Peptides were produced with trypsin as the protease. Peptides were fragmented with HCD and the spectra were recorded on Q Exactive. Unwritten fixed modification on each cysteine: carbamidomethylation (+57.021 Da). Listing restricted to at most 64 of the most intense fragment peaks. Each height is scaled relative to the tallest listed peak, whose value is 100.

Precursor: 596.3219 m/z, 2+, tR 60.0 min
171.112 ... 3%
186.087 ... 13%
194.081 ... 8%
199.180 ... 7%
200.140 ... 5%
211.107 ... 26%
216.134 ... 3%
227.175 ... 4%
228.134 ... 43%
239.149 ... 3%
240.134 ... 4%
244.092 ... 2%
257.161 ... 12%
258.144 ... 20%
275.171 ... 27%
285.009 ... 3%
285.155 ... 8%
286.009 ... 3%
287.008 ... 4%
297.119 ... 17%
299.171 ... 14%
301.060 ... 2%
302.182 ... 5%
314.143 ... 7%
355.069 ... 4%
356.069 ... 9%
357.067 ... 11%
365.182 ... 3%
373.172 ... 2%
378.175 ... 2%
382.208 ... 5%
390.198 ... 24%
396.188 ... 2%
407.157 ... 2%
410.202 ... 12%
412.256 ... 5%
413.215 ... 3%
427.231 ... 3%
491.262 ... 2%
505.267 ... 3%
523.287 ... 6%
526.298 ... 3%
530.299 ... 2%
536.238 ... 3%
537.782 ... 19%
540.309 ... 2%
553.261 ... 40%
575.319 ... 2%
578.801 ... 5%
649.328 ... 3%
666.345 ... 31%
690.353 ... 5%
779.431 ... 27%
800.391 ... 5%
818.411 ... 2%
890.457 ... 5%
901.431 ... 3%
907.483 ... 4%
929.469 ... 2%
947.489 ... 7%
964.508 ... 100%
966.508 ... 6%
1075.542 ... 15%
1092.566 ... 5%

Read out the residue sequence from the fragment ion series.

A neutral mass of 1190.629 Da follows from the precursor at m/z 596.3219 with charge 2+.

y series, C-terminal end first, starting from the mass of water plus a proton (19.018):
y2 275.171: +256.153 = a gap that fits K + Q (order open)
y3 390.198: +115.027 = D
y4 553.261: +163.063 = Y
y5 666.345: +113.084 = L/I
y6 779.431: +113.086 = L/I
y7 907.483: +128.052 = Q
y8 964.508: +57.025 = G
y9 1092.566: +128.058 = Q
From the last y ion to the intact peptide (MH+): 99.07 = V

For the b series, read from the N-terminus and start from a proton (1.007):
b2 228.134: +227.127 = a gap that fits A + R, or L/I + N, or Q + V (order open)
b3 285.155: +57.021 = G
b4 413.215: +128.060 = Q
b5 526.298: +113.083 = L/I

The steps fix VQGQLLYD[256.153], where a mass stands for residues that they leave open. Leu and Ile weigh the same, so both are written L.

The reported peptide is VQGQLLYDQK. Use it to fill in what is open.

QK weighs 256.154, for the gap of 256.153.
Total: 1190.630 Da calculated, 1190.629 Da from the precursor.

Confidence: almost certain, 99%
Matched peaks: 275.171 y2; 390.198 y3; 553.261 y4; 666.345 y5; 779.431 y6; 907.483 y7; 964.508 y8; 1092.566 y9; 228.134 b2; 285.155 b3; 413.215 b4; 526.298 b5; 258.144 y2-NH3; 373.172 y3-NH3; 536.238 y4-NH3; 890.457 y7-NH3; 947.489 y8-NH3; 1075.542 y9-NH3; 537.782 y9-H2O^2+; 211.107 b2-NH3; 396.188 b4-NH3; 200.140 a2; 257.161 a3; 186.087 QG internal; 199.180 LL-CO internal; 227.175 LL internal; 244.092 DQ internal; 299.171 GQL internal; 314.143 QGQ internal; 407.157 YDQ internal; 412.256 GQLL internal; 427.231 QGQL internal; 505.267 LLYD internal